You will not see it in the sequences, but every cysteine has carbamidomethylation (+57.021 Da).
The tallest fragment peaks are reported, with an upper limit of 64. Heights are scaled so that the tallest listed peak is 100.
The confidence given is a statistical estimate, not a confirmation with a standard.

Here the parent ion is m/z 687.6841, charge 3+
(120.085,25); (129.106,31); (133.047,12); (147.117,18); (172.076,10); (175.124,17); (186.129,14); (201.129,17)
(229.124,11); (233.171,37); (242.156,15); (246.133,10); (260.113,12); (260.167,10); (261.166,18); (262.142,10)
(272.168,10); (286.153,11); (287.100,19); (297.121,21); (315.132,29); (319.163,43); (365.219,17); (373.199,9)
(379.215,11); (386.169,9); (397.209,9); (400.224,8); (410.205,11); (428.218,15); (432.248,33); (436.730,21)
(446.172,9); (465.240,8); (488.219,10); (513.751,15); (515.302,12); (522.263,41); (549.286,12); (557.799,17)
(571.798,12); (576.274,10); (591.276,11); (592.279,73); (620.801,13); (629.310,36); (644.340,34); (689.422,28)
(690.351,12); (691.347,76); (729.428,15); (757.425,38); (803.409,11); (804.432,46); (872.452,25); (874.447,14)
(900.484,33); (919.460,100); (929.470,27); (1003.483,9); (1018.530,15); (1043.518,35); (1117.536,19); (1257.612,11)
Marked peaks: {"262.142": "y2", "319.163": "y3", "432.248": "y4", "592.279": "y5", "691.347": "y6", "804.432": "y7", "919.460": "y8", "1018.530": "y9", "515.302": "b4", "644.340": "b5", "757.425": "b6", "379.215": "b6²⁺", "872.452": "b7", "436.730": "b7²⁺", "929.470": "b8", "465.240": "b8²⁺", "1043.518": "b9", "522.263": "b9²⁺", "571.798": "b10²⁺", "1257.612": "b11", "629.310": "b11²⁺", "428.218": "b7-NH3²⁺", "513.751": "b9-NH3²⁺", "620.801": "b11-NH3²⁺", "729.428": "a6", "287.100": "internal N(deam)GN", "386.169": "internal N(deam)GNV", "446.172": "internal CIGD", "488.219": "internal DIVC"}
Rank 1: KRTEELN(deam)GNVDIVCIGDK
Confidence: very high, 99%
Runners-up: -
PTMs: deamidation on N7; Calculated monoisotopic mass: 2060.0208 Da; Error: +4.7 ppm; Taxon: Candida albicans

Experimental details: The sample derives from Candida albicans. Conditions of this sample: material: isolated mitochondria; extract: FASP trypsin digest. The protease here was trypsin. MS/MS on LTQ Orbitrap Elite, fragmentation by HCD.